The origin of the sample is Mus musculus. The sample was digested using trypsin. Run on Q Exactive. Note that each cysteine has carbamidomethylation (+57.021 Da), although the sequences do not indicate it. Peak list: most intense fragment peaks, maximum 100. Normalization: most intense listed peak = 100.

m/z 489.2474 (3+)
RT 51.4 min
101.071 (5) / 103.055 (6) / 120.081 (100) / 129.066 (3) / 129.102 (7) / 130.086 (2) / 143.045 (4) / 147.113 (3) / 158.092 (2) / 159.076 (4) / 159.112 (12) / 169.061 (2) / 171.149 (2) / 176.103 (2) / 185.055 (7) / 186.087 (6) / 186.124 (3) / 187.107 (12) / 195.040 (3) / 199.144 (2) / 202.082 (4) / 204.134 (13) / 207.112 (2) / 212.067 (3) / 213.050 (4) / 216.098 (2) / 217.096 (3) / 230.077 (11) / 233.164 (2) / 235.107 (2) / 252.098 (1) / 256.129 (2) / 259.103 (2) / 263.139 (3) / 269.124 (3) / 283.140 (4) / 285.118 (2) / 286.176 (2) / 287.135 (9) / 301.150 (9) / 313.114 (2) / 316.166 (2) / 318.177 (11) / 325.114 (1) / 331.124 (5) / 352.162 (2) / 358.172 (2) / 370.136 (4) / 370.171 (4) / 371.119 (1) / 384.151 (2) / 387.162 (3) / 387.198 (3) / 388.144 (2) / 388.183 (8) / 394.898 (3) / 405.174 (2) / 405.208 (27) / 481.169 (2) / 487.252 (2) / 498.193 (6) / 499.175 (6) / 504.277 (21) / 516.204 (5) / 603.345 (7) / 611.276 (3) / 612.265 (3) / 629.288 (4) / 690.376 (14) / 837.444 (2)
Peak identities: {"immonium Q": 101.071, "immonium F": 120.081, "y1-H2O": 129.102, "y1-NH3": 130.086, "y1": 147.113, "int GQ-CO": 158.092, "int TG": 159.076, "int VV-CO": 171.149, "int GQ": 186.087, "y2-H2O": 186.124, "y2-NH3": 187.107, "int VV": 199.144, "a2": 202.082, "y2": 204.134, "int FS-CO": 207.112, "b2-H2O": 212.067, "b2-NH3": 213.050, "int NT": 216.098, "int FS-H2O": 217.096, "b2": 230.077, "int FS": 235.107, "int SNG": 259.103, "int TGQ-H2O": 269.124, "int SVV": 286.176, "int TGQ": 287.135, "y3-NH3": 301.150, "b3-H2O": 313.114, "y3": 318.177, "b3": 331.124, "int VSNG": 358.172, "b4-H2O": 370.136, "b4-NH3": 371.119, "y4-H2O": 387.198, "b4": 388.144, "y4-NH3": 388.183, "y4": 405.208, "y5-NH3": 487.252, "b5-H2O": 498.193, "b5-NH3": 499.175, "y5": 504.277, "b5": 516.204, "y6": 603.345, "b6-H2O": 611.276, "b6-NH3": 612.265, "b6": 629.288, "y7": 690.376, "y8": 837.444}
Sequence: DNTGQIFSVVSNGK
P(correct): 0.99
Not ruled out: none
PTMs: none
Formula: C62H100N18O23
Calculated mass: 1464.7209 Da
Mass error: -0.3 ppm
Backbone bonds with an ion: 12 of 13
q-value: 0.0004
Protein match: Thrombospondin-1 (Thbs1, P35441)
Protein positions: 111-124
Organism: Mus musculus
Observed mass: 1464.720 Da
Residues the ladder does not order: D1-N2